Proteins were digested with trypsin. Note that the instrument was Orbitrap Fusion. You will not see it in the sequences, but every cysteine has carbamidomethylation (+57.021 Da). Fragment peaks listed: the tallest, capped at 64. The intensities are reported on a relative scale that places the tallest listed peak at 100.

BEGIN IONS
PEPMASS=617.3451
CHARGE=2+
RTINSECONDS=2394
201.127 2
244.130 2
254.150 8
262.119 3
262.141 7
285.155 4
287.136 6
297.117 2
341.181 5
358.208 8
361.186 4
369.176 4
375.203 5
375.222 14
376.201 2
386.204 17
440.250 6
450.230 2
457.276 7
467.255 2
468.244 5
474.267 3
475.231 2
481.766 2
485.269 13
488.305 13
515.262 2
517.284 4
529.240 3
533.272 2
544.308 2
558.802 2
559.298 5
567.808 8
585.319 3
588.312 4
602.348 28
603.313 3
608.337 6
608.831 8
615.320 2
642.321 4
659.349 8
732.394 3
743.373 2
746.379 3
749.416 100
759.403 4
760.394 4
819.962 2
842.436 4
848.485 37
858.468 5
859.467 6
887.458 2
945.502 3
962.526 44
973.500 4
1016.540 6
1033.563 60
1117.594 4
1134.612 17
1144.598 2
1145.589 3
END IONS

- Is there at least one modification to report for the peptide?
  No modification to report.

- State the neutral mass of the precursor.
  The calculation (m/z − 1.00728) × 2 returns 1232.676 Da.

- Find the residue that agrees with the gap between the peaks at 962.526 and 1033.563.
  The gap is 71.037, which matches alanine (A), residue mass 71.037.

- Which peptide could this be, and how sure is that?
  VTANVFNILDK (0.99)

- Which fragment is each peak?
  244.130 y2-H2O, 254.150 b3-H2O, 262.119 int FN, 262.141 y2, 285.155 int ANV, 287.136 int TAN, 358.208 a4, 361.186 int NVF, 369.176 b4-NH3, 375.203 int FNI, 375.222 y3, 386.204 b4, 457.276 a5, 467.255 b5-H2O, 468.244 b5-NH3, 474.267 int VFNI, 475.231 int NVFN, 481.766 y8^2, 485.269 b5, 488.305 y4, 517.284 y9^2, 558.802 y10-H2O^2, 559.298 y10-NH3^2, 567.808 y10^2, 585.319 y5-NH3, 602.348 y5, 608.337 precursor-H2O^2, 608.831 precursor-NH3^2, 732.394 y6-NH3, 746.379 b7, 749.416 y6, 842.436 b8-NH3, 848.485 y7, 859.467 b8, 945.502 y8-NH3, 962.526 y8, 1016.540 y9-NH3, 1033.563 y9, 1117.594 y10-NH3, 1134.612 y10